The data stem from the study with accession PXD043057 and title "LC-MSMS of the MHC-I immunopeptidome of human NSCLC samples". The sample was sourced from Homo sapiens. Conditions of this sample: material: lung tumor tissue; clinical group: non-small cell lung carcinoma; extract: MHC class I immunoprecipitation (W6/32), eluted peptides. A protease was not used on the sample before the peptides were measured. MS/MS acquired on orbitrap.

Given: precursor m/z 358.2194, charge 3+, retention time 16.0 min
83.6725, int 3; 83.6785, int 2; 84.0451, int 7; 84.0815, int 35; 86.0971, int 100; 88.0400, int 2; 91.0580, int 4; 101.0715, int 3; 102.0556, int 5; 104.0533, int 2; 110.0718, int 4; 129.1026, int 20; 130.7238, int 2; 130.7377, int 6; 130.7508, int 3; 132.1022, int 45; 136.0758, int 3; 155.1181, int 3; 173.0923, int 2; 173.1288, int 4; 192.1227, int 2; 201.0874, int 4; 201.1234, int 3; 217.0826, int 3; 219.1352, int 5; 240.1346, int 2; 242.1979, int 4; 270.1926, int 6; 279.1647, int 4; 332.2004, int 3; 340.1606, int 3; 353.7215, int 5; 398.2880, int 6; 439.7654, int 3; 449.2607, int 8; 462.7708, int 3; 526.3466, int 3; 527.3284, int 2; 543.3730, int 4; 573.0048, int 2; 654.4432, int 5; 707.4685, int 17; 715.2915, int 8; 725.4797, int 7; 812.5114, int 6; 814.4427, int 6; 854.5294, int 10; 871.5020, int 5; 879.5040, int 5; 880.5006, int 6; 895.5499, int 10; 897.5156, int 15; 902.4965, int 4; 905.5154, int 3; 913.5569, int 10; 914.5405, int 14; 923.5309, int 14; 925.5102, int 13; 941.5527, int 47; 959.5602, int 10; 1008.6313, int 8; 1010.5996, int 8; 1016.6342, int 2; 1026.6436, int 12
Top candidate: RLKQKAESL (confident, 99%)
Error: -3.4 ppm | Explained intensity: 57% | Bonds covered: 7 of 8 | Protein: DnaJ homolog subfamily C member 18 (DNAJC18, Q9H819) | Order not shown by the fragments: R1-L2
Peaks accounted for: 132.1022 [y1], 219.1352 [y2], 270.1926 [b2], 398.2880 [b3], 526.3466 [b4], 654.4432 [b5], 725.4797 [b6], 854.5294 [b7], 941.5527 [b8], 201.1234 [y2-18], 707.4685 [b6-18], 462.7708 [b8-17^2], 242.1979 [a2], 913.5569 [a8], 173.0923 [internal-AE-28], 201.0874 [internal-AE], 217.0826 [internal-ES], 84.0451 [immonium E-18], 84.0815 [immonium K-17], 86.0971 [immonium L/I], 101.0715 [immonium Q], 102.0556 [immonium E]